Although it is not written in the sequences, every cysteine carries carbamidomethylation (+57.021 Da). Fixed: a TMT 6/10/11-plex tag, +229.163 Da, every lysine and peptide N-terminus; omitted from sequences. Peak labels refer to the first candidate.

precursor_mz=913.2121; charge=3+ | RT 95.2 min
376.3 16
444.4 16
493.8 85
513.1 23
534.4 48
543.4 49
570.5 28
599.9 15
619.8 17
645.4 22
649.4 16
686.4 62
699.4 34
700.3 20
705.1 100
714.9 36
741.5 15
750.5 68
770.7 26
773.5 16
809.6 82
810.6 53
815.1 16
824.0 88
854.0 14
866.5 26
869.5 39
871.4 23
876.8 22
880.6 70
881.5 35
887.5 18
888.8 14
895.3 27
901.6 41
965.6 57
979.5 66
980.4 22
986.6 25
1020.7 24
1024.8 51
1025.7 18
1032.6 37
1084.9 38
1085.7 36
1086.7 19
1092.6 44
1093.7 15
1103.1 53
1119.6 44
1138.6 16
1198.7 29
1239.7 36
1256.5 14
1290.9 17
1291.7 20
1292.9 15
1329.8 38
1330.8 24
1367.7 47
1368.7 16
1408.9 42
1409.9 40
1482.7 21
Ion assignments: 376.3 = y1; 444.4 = b6^2+; 513.1 = y5^2+; 570.5 = y3; 599.9 = b9^2+; 645.4 = b4; 705.1 = y9^2+; 770.7 = y10^2+; 773.5 = b5; 869.5 = b6-H2O; 876.8 = y12^2+; 887.5 = b6; 986.6 = b7; 1024.8 = y5; 1025.7 = y5 isotope; 1084.9 = b16^2+; 1198.7 = b9; 1329.8 = b10; 1330.8 = b10 isotope; 1408.9 = y9; 1409.9 = y9 isotope
Match: SQTVQNVVLMPVSTPKPPK (prob. 99%)
Modified residues: only the fixed ones
Precursor mass error: -1.3 ppm
Matched intensity: 29%
Backbone bonds with an ion: 9 of 18
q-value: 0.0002
Protein: Glucocorticoid modulatory element-binding protein 1 (GMEB1, Q9Y692)
Residues: 360-378
Species: Homo sapiens
Precursor neutral mass: 2736.614 Da
Residues the ladder does not order: S1-V4, V8-L9, P11-T14, P15-K16

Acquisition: The analysed material came from Homo sapiens. Sample conditions: fraction: 2. Proteolysis was carried out with trypsin. Acquired on Orbitrap Fusion Lumos with CID. Fragment tolerance: 0.5 m/z.